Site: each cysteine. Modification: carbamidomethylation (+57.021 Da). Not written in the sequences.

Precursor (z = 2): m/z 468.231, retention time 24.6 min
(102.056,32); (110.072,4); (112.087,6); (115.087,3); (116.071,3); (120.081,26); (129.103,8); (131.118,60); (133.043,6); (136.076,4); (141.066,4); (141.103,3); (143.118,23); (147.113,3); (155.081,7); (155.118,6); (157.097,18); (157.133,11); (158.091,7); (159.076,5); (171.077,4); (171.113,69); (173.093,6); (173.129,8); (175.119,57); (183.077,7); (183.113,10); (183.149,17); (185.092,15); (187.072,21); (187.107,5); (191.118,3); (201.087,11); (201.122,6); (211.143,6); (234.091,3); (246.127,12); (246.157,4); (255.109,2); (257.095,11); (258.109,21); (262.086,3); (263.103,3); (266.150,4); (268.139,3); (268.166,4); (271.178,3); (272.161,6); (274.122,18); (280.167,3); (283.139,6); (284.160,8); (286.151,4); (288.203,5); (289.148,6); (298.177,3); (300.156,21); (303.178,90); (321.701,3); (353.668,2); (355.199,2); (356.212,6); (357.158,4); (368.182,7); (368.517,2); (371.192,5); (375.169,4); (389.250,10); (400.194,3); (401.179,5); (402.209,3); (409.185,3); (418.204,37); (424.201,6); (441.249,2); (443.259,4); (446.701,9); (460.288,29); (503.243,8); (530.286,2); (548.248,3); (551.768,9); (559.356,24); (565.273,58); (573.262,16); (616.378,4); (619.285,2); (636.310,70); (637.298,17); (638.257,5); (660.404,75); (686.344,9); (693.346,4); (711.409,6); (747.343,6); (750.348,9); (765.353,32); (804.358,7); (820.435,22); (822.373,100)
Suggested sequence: LGEAFDGAR, very high, 99%
Modifications: none
Elemental formula: C40H62N12O14
Share of listed intensity explained: 55%
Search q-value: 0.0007
Precursor neutral mass: 934.447 Da
Specificity: one end was not made by the enzyme
Matched peaks:
ion	m/z
Imm-E	102.056
Imm-R-NH3	112.087
Imm-F	120.081
a2	143.118
y1-NH3	158.091
internal GE-CO	159.076
b2	171.113
internal EA-CO	173.093
y1	175.119
internal EA-H2O	183.077
internal GE	187.072
internal EA	201.087
y2	246.157
internal GEA	258.109
internal FD	263.103
a3	272.161
y5++	283.139
y3-NH3	286.151
b3	300.156
y3	303.178
b4	371.192
y4-H2O	400.194
y4-NH3	401.179
y4	418.204
y5-NH3	548.248
y5	565.273
y6-NH3	619.285
y6	636.310
y7-H2O	747.343
y7	765.353
y8-H2O	804.358
y8	822.373

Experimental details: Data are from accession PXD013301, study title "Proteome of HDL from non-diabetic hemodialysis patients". organism=Homo sapiens. The study characterises the protein composition of HDL particles isolated from plasma of non-diabetic hemodialysis patients and compares it with HDL from healthy potential kidney donors. Label-free quantification identifies HDL proteins that are more or less abundant in hemodialysis patients. Sample details: material: HDL from plasma; clinical group: hemodialysis, non-diabetic. Enzyme: trypsin. Source instrument: Q Exactive.